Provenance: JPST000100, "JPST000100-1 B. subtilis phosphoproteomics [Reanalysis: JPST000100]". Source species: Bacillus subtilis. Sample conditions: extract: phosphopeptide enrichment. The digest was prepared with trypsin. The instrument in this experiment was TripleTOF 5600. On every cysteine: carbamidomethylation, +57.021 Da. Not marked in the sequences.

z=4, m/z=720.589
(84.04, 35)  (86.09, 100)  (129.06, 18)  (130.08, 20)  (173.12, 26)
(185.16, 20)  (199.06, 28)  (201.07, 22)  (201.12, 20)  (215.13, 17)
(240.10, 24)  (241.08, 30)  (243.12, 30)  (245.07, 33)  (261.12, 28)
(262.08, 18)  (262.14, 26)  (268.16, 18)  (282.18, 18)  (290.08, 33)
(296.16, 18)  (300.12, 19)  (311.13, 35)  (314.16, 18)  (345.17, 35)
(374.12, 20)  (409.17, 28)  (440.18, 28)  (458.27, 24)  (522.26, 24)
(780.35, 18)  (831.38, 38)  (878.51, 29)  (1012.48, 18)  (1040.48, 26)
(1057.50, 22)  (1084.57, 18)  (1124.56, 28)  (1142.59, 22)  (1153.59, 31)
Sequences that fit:
#1 EQAEELRNSLIEAVCELDEELM[Oxidation]DK | 0.60
Assigned peaks:
(84.04, 35)[unassigned]  (86.09, 100)[unassigned]  (129.06, 18)[unassigned]  (130.08, 20)[unassigned]  (173.12, 26)[unassigned]
(185.16, 20)[unassigned]  (199.06, 28)[unassigned]  (201.07, 22)[unassigned]  (201.12, 20)[unassigned]  (215.13, 17)[unassigned]
(240.10, 24)[b2-H2O]  (241.08, 30)[b2-NH3]  (243.12, 30)[unassigned]  (245.07, 33)[unassigned]  (261.12, 28)[unassigned]
(262.08, 18)[unassigned]  (262.14, 26)[y2]  (268.16, 18)[unassigned]  (282.18, 18)[unassigned]  (290.08, 33)[unassigned]
(296.16, 18)[unassigned]  (300.12, 19)[unassigned]  (311.13, 35)[b3-H2O]  (314.16, 18)[unassigned]  (345.17, 35)[unassigned]
(374.12, 20)[int DEE]  (409.17, 28)[y3]  (440.18, 28)[b4-H2O]  (458.27, 24)[unassigned]  (522.26, 24)[y4]
(780.35, 18)[y6]  (831.38, 38)[y7-CH4SO]  (878.51, 29)[unassigned]  (1012.48, 18)[y17(2+)]  (1040.48, 26)[b9-NH3]
(1057.50, 22)[b9]  (1084.57, 18)[unassigned]  (1124.56, 28)[unassigned]  (1142.59, 22)[unassigned]  (1153.59, 31)[unassigned]